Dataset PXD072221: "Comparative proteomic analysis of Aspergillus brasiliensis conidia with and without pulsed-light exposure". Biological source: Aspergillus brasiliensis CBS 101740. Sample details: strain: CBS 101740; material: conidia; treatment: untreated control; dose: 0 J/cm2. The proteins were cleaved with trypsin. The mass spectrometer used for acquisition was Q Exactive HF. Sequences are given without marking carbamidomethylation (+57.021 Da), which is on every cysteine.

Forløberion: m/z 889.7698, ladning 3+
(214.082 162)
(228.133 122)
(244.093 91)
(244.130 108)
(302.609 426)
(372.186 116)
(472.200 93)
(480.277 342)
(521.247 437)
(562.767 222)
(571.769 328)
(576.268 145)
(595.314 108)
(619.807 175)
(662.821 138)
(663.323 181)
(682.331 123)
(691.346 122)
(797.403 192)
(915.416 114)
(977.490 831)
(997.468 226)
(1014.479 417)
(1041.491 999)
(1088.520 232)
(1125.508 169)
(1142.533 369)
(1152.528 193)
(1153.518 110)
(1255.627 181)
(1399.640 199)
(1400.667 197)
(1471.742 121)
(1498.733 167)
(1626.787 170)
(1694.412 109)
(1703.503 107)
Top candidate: QDDLARDTVQLSGVQPM[Oxidation]TTDYGIK
Reliability: 0.99
Mods: oxidation on M17 | Elemental formula: C112H183N31O42S | Calculated monoisotopic mass: 2666.2858 Da | Mass error: +0.7 ppm | Explained intensity: 79% | Source protein: Catalase (ASPBRDRAFT_35995, A0A1L9UYS1) | Protein positions: 12-35 | Organism: Aspergillus brasiliensis | Residues the ladder does not order: Q1-D2, D3-L4, A5-T8, G13-V14, P16-M17, Y21-K24
Assignments: 480.277 -> y4, 595.314 -> y5, 797.403 -> y7, 1041.491 -> y9, 521.247 -> y9 2+, 663.323 -> y12 2+, 244.093 -> b2, 472.200 -> b4, 915.416 -> b8, 1014.479 -> b9, 1142.533 -> b10, 571.769 -> b10 2+, 1255.627 -> b11, 1498.733 -> b14, 1626.787 -> b15, 977.490 -> y9-CH4SO, 1152.528 -> y10-NH3, 576.268 -> y10-H2O 2+, 997.468 -> b9-NH3, 1125.508 -> b10-NH3, 562.767 -> b10-H2O 2+, 619.807 -> b11-NH3 2+, 662.821 -> b12-H2O 2+, 691.346 -> b13-H2O 2+, 228.133 -> internal VQ, 244.130 -> internal SGV, 372.186 -> internal SGVQ